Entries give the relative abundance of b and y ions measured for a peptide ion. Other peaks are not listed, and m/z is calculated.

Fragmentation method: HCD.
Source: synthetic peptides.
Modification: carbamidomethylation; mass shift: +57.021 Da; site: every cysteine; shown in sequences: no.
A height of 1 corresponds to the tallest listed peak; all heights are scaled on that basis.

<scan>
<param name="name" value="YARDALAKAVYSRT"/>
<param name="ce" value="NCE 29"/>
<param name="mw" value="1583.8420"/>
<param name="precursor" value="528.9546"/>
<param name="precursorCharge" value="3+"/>
<mass>120.066 235.108 263.635 276.167 289.140 313.169 345.682 348.687 363.199 381.201 391.209 412.735 445.248 448.253 480.767 504.795 506.236 526.262 530.301 540.314 577.273 597.828 611.833 625.330 690.357 696.367 711.397 733.399 761.394 824.462 889.489 895.500 960.526</mass>
<i>0.02 0.02 0.02 0.02 0.01 0.02 0.03 0.02 0.17 0.02 0.02 0.32 0.16 0.09 0.88 0.01 0.13 0.97 0.27 0.13 0.11 0.04 0.02 0.75 0.35 1.00 0.01 0.14 0.79 0.09 0.12 0.03 0.01</i>
<ion>"y1" "b2" "y4^2" "y2" "b5^2" "y5^2" "b6^2" "y6^2" "y3" "b7^2" "b3" "y7^2" "b8^2" "y8^2" "b9^2" "y9^2" "b4" "y4" "b10^2" "y10^2" "b5" "y11^2" "b11^2" "y5" "b6" "y6" "y13^2" "b13^2" "b7" "y7" "b8" "y8" "b9"</ion>
</scan>

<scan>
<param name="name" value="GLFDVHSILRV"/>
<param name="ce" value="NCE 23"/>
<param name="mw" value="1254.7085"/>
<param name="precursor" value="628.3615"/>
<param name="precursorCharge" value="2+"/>
<mass>171.113 274.187 318.181 362.727 387.271 412.261 433.208 469.775 500.355 532.277 543.309 569.822 587.388 599.851 669.336 724.446 756.367 823.515 869.452 938.542 982.536 1085.610</mass>
<i>0.09 0.13 0.07 0.14 0.12 0.18 0.31 0.30 0.14 0.27 0.91 0.68 0.62 0.09 0.40 1.00 0.09 0.22 0.10 0.27 0.10 0.17</i>
<ion>"b2" "y2" "b3" "y6^2" "y3" "y7^2" "b4" "y8^2" "y4" "b5" "y9^2" "b10^2" "y5" "y10^2" "b6" "y6" "b7" "y7" "b8" "y8" "b9" "y9"</ion>
</scan>

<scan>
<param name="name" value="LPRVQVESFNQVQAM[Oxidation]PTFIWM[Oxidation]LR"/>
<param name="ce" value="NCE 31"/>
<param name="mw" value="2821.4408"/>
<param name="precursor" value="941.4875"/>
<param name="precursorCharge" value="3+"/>
<mass>175.119 211.144 288.203 435.238 455.261 528.795 540.289 585.817 621.318 649.846 699.380 734.402 763.410 798.928 881.470 909.515 982.518 1056.584 1079.571 1170.627 1226.606 1297.643 1298.685 1397.754 1425.702 1525.812 1743.885</mass>
<i>0.08 0.07 0.04 0.08 0.03 0.04 0.21 0.09 0.18 0.36 0.20 0.13 0.04 0.20 0.17 0.33 0.09 0.16 1.00 0.20 0.13 0.24 0.36 0.29 0.14 0.12 0.05</i>
<ion>"y1" "b2" "y2" "y3" "b8^2" "b9^2" "y8^2" "b10^2" "y4" "b11^2" "b12^2" "y5" "b13^2" "b14^2" "y6" "b8" "y7" "b9" "y8" "b10" "y9" "y10" "b11" "b12" "y11" "b13" "b15"</ion>
</scan>

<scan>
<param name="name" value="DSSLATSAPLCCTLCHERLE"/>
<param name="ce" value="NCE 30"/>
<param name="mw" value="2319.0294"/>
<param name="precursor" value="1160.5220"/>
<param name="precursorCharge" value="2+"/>
<mass>203.066 290.098 403.182 417.246 474.219 546.288 575.267 662.299 683.347 689.289 733.336 745.831 794.357 829.876 830.389 843.378 873.392 923.916 956.462 959.434 1015.976 1030.453 1057.510 1059.492 1086.995 1103.008 1103.504 1217.540 1377.571 1490.655 1587.708 1658.745</mass>
<i>0.03 0.15 0.19 0.20 0.29 0.21 0.13 0.05 0.29 0.08 0.10 0.02 1.00 0.32 0.12 0.33 0.21 0.35 0.13 0.27 0.08 0.10 0.12 0.07 0.09 0.15 0.09 0.14 0.14 0.02 0.25 0.02</i>
<ion>"b2" "b3" "b4" "y3" "b5" "y4" "b6" "b7" "y5" "y10^2" "b8" "y11^2" "y12^2" "y13^2" "b9" "y6" "y14^2" "y15^2" "y7" "y16^2" "y17^2" "b18^2" "y8" "y18^2" "b19^2" "y19^2" "b11" "y9" "y10" "y11" "y12" "y13"</ion>
</scan>

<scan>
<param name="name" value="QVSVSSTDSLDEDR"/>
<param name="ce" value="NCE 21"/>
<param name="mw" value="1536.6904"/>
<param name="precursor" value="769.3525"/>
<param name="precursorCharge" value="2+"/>
<mass>175.119 228.134 290.146 315.166 414.235 419.188 501.267 534.215 562.739 588.299 612.273 647.299 655.789 689.346 705.323 734.332 804.373 849.358 891.405 950.406 1004.490 1037.438 1124.470 1223.539 1310.571</mass>
<i>0.05 0.52 0.07 0.11 0.15 0.10 0.08 0.18 0.04 0.01 0.05 0.09 0.10 0.02 0.04 0.21 0.04 0.23 0.01 0.27 0.01 0.46 1.00 0.15 0.70</i>
<ion>"y1" "b2" "y2" "b3" "b4" "y3" "b5" "y4" "y10^2" "b6" "y11^2" "y5" "y12^2" "b7" "y13^2" "y6" "b8" "y7" "b9" "y8" "b10" "y9" "y10" "y11" "y12"</ion>
</scan>

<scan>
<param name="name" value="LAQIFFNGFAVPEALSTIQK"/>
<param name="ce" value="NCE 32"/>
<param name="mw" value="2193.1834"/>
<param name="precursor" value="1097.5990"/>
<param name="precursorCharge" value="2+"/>
<mass>147.113 185.128 275.171 313.187 388.255 426.271 489.303 573.340 576.335 689.419 720.408 760.456 834.451 889.499 891.472 986.552 1038.541 1085.620 1109.578 1156.657 1208.646 1303.726 1360.747 1474.790 1621.858 1768.927 1882.011</mass>
<i>0.01 0.08 0.06 0.64 0.05 0.11 0.09 0.07 0.19 0.08 0.03 0.09 0.01 0.02 0.03 1.00 0.01 0.17 0.02 0.18 0.01 0.05 0.15 0.11 0.10 0.07 0.01</i>
<ion>"y1" "b2" "y2" "b3" "y3" "b4" "y4" "b5" "y5" "y6" "b6" "y7" "b7" "y8" "b8" "y9" "b9" "y10" "b10" "y11" "b11" "y12" "y13" "y14" "y15" "y16" "y17"</ion>
</scan>

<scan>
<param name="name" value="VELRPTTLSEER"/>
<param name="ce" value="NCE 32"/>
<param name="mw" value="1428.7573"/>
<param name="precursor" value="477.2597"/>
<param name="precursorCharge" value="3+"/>
<mass>175.119 229.118 249.655 260.622 298.182 304.162 317.164 348.706 399.229 433.204 455.771 466.738 498.303 520.236 544.788 601.330 633.320 665.852 696.404 734.368 797.452 835.416 910.536 932.468 997.568</mass>
<i>0.12 0.14 0.01 0.01 0.01 0.23 0.01 0.01 0.05 0.06 0.01 0.03 0.03 0.37 0.08 1.00 0.11 0.92 0.03 0.04 0.12 0.01 0.01 0.14 0.01</i>
<ion>"y1" "b2" "b4^2" "y4^2" "b5^2" "y2" "y5^2" "b6^2" "b7^2" "y3" "b8^2" "y8^2" "b4" "y4" "y9^2" "y10^2" "y5" "y11^2" "b6" "y6" "b7" "y7" "b8" "y8" "b9"</ion>
</scan>